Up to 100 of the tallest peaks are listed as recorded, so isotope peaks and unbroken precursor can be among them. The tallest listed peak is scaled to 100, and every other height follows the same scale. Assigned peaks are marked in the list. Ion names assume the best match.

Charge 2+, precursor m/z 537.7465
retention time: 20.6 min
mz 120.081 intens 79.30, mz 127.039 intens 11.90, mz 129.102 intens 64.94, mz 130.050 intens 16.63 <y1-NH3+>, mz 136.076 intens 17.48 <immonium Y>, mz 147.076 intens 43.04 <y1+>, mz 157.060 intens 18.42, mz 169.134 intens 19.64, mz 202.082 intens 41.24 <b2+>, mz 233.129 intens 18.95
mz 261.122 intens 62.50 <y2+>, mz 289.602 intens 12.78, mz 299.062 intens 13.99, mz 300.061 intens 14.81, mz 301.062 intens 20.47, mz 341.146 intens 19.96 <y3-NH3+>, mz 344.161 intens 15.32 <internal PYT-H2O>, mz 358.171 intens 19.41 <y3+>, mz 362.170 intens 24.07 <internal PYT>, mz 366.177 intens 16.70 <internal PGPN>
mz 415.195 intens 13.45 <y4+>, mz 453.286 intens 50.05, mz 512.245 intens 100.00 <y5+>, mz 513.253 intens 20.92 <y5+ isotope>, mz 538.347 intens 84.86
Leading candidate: SNPYTPGPNQ
Confidence in the match: 99%
Lower-ranked matches: -
Elemental formula: C46H67N13O17; Monoisotopic mass: 1073.4778 Da; Precursor mass error: +0.6 ppm; Bond coverage: 6 of 9; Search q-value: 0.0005; From protein: Conidial surface nicotinamide adenine dinucleotide glycohydrolase nadA (nadA, Q4WL81); Position in protein: 225-234; Order not shown by the fragments: S1-N2, P3-T5

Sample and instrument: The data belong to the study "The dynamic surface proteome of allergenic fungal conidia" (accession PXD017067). The peptides come from proteins digested with trypsin. These spectra were measured on Q Exactive.